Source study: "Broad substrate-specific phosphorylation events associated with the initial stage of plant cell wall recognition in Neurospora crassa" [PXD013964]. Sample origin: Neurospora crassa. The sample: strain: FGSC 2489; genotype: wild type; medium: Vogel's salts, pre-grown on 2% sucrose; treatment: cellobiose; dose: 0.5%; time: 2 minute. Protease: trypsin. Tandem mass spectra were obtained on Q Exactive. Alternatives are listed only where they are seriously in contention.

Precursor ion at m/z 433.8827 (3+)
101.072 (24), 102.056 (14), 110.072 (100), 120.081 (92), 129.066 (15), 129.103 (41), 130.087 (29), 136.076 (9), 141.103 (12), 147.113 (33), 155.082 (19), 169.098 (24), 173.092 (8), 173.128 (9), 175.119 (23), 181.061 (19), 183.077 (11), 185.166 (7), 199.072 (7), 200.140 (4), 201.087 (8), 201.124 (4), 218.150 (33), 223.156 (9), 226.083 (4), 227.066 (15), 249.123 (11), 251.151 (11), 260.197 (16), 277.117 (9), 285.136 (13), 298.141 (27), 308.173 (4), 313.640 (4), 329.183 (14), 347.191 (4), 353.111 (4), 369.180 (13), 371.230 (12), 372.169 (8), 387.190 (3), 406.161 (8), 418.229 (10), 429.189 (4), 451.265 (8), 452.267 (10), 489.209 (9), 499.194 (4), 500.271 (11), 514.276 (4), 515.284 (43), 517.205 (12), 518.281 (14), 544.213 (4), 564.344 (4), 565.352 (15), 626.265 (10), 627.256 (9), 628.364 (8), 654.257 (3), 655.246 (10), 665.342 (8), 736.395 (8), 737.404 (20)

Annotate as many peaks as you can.
ion	m/z
a1	101.072
immonium E	102.056
immonium H	110.072
immonium F	120.081
y1-H2O	129.103
y1-NH3	130.087
int. PA-CO	141.103
y1	147.113
int. PA	169.098
int. AE-CO	173.092
int. AE-H2O	183.077
y2-H2O	200.140
int. AE	201.087
y2-NH3	201.124
y2	218.150
int. HI-CO	223.156
b2-H2O	226.083
b2-NH3	227.066
int. HI	251.151
int. FH	285.136
int. PAE	298.141
y3-H2O	329.183
y3	347.191
int. PAEA	369.180
int. SFH	372.169
y4	418.229
int. GSFH	429.189
y9++	500.271
y5	515.284
b5-H2O	517.205
y6	628.364
b6-H2O	654.257
b6-NH3	655.246

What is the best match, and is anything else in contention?
QDGSFHIPAEAK (very high)

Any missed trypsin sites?
There are none.

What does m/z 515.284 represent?
The peak at m/z 515.284 comes from y5, that is, the last 5 residues (PAEAK), charge 1+.

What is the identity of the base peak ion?
At m/z 110.072: immonium H, corresponding to the immonium ion of histidine.